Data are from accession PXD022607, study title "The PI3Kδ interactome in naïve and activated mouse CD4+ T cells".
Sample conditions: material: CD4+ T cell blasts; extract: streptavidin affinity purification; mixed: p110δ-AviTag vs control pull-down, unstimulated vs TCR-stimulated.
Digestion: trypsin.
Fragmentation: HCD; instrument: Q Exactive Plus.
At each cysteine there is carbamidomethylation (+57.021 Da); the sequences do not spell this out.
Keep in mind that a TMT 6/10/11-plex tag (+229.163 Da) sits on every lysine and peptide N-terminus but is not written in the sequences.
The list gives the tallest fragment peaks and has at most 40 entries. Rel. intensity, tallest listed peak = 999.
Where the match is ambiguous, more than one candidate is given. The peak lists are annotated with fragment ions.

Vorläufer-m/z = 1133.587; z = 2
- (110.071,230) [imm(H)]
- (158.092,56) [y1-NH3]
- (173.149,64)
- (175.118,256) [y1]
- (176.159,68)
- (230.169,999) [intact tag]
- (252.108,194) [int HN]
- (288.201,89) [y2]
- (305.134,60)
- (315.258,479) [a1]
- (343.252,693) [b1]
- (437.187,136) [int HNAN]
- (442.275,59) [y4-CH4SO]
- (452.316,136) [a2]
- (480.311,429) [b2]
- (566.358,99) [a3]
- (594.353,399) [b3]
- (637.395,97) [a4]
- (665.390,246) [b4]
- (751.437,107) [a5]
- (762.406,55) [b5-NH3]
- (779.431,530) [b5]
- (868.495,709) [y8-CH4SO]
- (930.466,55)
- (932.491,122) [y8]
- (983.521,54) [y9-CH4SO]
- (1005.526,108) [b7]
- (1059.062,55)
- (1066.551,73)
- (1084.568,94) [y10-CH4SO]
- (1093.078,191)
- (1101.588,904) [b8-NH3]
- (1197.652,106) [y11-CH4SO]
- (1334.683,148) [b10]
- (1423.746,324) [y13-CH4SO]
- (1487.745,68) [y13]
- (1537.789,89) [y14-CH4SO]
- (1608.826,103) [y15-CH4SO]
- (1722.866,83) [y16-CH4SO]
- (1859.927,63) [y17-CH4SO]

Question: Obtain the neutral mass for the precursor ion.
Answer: Using (m/z − 1.00728) × 2, the mass is 2265.159 Da.

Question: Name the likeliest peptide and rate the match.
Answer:
1) IHNANPELTDGQIQAM(+15.99)LR (prob. 99%)

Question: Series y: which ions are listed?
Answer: y1, y2, y8 and y13.

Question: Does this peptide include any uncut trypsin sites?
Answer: None present.